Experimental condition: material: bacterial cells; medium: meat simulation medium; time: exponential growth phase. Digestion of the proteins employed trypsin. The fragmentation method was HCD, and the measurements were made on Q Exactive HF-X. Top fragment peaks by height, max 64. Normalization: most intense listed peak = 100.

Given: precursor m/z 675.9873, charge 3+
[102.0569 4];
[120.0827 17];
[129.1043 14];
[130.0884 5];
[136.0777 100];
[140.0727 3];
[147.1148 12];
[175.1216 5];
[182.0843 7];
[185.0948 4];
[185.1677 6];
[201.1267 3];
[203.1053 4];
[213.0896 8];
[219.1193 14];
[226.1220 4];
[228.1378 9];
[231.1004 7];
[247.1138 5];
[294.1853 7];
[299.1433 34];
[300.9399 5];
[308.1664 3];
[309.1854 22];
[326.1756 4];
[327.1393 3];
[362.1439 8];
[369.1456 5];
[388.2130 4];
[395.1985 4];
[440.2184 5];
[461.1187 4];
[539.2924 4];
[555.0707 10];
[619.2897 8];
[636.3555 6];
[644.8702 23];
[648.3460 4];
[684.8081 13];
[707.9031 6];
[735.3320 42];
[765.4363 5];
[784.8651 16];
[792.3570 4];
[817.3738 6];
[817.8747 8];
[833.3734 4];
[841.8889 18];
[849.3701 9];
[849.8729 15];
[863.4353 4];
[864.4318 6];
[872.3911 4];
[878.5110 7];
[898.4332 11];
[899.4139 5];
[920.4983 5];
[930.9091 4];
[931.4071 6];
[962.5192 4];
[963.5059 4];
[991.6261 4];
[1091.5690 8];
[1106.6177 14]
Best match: ETLNVTMSEMDEEVSRR
Match probability: 99%
Monoisotopic mass: 2024.9143 Da
Precursor error: +12.7 ppm
Intensity explained: 25%
Cleavages seen: 8 of 16
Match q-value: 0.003
From protein: Chromosome partition protein Smc (smc, A0A2X0QQ28)
Protein positions: 1016-1032
Protein's organism: Brochothrix thermosphacta
Precursor neutral mass: 2024.940 Da
Peak labels:
a1: 102.0569
y1: 175.1216
a2: 203.1053
b2-H2O: 213.0896
b2: 231.1004
b3-H2O: 326.1756
y6(2+): 388.2130
b4-H2O: 440.2184
b5-H2O: 539.2924
y10(2+): 619.2897
y11(2+): 684.8081
y12(2+): 735.3320
y13(2+): 784.8651
y14-NH3(2+): 833.3734
y14(2+): 841.8889
y15(2+): 898.4332